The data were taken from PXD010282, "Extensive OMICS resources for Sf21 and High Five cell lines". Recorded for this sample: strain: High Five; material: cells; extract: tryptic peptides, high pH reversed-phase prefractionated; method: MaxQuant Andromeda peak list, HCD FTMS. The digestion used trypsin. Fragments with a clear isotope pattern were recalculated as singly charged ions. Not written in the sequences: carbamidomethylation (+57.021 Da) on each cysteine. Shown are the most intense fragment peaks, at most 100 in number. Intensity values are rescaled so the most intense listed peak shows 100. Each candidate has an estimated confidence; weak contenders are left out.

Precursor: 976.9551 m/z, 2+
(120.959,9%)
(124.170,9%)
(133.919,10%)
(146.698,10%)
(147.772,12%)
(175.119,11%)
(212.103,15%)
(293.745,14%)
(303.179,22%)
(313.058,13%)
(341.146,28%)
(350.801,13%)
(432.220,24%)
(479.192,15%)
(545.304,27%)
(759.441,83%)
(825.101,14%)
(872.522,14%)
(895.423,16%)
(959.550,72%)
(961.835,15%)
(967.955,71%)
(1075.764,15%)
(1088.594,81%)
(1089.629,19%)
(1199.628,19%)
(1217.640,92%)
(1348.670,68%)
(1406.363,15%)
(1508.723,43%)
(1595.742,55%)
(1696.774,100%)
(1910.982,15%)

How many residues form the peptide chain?
Its length is 16 residues.

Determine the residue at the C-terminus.
Arginine, i.e. R.

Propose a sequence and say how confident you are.
QQTSCMEESLTLLEQR
Est. probability: 99%
Other contenders: -

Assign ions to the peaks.
y1 at 175.119 | y2 at 303.179 | b3-NH3 at 341.146 | y3 at 432.220 | y4 at 545.304 | y6 at 759.441 | y7 at 872.522 | y8 at 959.550 | precursor-H2O 2+ at 967.955 | y9 at 1088.594 | y10-H2O at 1199.628 | y10 at 1217.640 | y11 at 1348.670 | y12 at 1508.723 | y13 at 1595.742 | y14 at 1696.774